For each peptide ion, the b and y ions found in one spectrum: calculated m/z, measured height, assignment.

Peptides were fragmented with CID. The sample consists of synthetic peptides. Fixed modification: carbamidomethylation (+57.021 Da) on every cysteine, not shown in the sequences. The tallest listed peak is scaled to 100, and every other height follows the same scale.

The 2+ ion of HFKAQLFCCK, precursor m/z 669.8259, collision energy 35
285.1346 = 66 "b2"
307.1435 = 11 "y2"
364.1669 = 1 "y5 2+"
413.2296 = 7 "b3"
428.1962 = 1 "y6 2+"
467.1741 = 22 "y3"
484.2667 = 3 "b4"
516.7578 = 2 "b8 2+"
527.7623 = 4 "y8 2+"
596.7731 = 5 "b9 2+"
601.2964 = 51 "y9 2+"
612.3253 = 12 "b5"
614.2425 = 28 "y4"
725.4093 = 17 "b6"
727.3266 = 20 "y5"
855.3851 = 16 "y6"
872.4777 = 18 "b7"
926.4222 = 63 "y7"
1032.5084 = 12 "b8"
1054.5172 = 100 "y8"
1192.5391 = 4 "b9"
1201.5857 = 18 "y9"

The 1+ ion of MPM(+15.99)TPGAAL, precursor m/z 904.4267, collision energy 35
376.1359 = 2 "b3"
428.2504 = 100 "y5"
477.1836 = 37 "b4"
529.2980 = 20 "y6"
574.2364 = 1 "b5"
631.2578 = 5 "b6"
676.3334 = 11 "y7"
702.2949 = 33 "b7"
773.3862 = 87 "y8"

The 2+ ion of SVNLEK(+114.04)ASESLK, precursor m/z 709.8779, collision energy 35
260.1969 = 2 "y2"
301.1506 = 12 "b3"
347.2289 = 14 "y3"
414.2347 = 6 "b4"
428.7298 = 1 "b7 2+"
438.7429 = 1 "y7 2+"
476.2715 = 11 "y4"
503.2642 = 4 "y8 2+"
536.7671 = 1 "b9 2+"
543.2773 = 6 "b5"
559.8062 = 11 "y9 2+"
563.3035 = 38 "y5"
616.8277 = 100 "y10 2+"
634.3406 = 46 "y6"
636.8251 = 3 "b11 2+"
666.3619 = 4 "y11 2+"
785.4152 = 10 "b6"
856.4523 = 11 "b7"
876.4785 = 38 "y7"
943.4843 = 6 "b8"
1005.5211 = 44 "y8"
1072.5270 = 11 "b9"
1118.6052 = 18 "y9"
1159.5590 = 5 "b10"
1232.6481 = 13 "y10"
1272.6431 = 10 "b11"

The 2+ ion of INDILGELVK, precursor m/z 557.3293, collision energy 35
228.1343 = 28 "b2"
246.1812 = 6 "y2"
329.7103 = 1 "y6 2+"
343.1612 = 54 "b3"
359.2653 = 39 "y3"
456.2453 = 63 "b4"
488.3079 = 7 "y4"
500.7873 = 18 "y9 2+"
545.3293 = 100 "y5"
569.3293 = 28 "b5"
626.3508 = 13 "b6"
658.4134 = 72 "y6"
755.3934 = 28 "b7"
771.4974 = 39 "y7"
868.4775 = 30 "b8"
886.5244 = 67 "y8"
967.5459 = 1 "b9"
1000.5673 = 27 "y9"

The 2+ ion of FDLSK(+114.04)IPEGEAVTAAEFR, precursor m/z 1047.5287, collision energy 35
322.1874 = 1 "y2"
451.2299 = 1 "y3"
463.2187 = 1 "b4"
522.2671 = 3 "y4"
593.3042 = 2 "y5"
694.3519 = 8 "y6"
695.3541 = 3 "y13 2+"
705.3566 = 7 "b5"
793.4203 = 3 "y7"
816.4230 = 1 "y14 2+"
818.4407 = 51 "b6"
859.9390 = 4 "y15 2+"
864.4574 = 5 "y8"
916.4811 = 9 "y16 2+"
993.5000 = 2 "y9"
1179.5641 = 2 "y11"
1230.6001 = 2 "b10"
1276.6168 = 100 "y12"
1301.6372 = 1 "b11"
1389.7009 = 13 "y13"
1400.7056 = 4 "b12"
1501.7533 = 1 "b13"
1572.7904 = 3 "b14"
1643.8275 = 1 "b15"
1772.8701 = 1 "b16"

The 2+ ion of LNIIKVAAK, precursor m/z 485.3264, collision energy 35
147.1128 = 3 "y1"
228.1343 = 83 "b2"
341.2183 = 40 "b3"
371.7629 = 9 "y7 2+"
412.2737 = 2 "b8 2+"
428.7844 = 32 "y8 2+"
454.3024 = 11 "b4"
516.3504 = 68 "y5"
582.3973 = 3 "b5"
629.4344 = 100 "y6"
742.5186 = 75 "y7"
823.5400 = 2 "b8"
856.5615 = 9 "y8"

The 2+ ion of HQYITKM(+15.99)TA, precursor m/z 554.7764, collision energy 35
191.1026 = 7 "y2"
266.1248 = 41 "b2"
338.1380 = 14 "y3"
422.2177 = 7 "y7 2+"
429.1881 = 24 "b3"
459.7287 = 28 "b7 2+"
466.2330 = 21 "y4"
486.2469 = 14 "y8 2+"
510.2526 = 100 "b8 2+"
542.2722 = 52 "b4"
567.2807 = 24 "y5"
643.3198 = 21 "b5"
680.3647 = 31 "y6"
771.4148 = 76 "b6"
843.4280 = 72 "y7"
971.4866 = 17 "y8"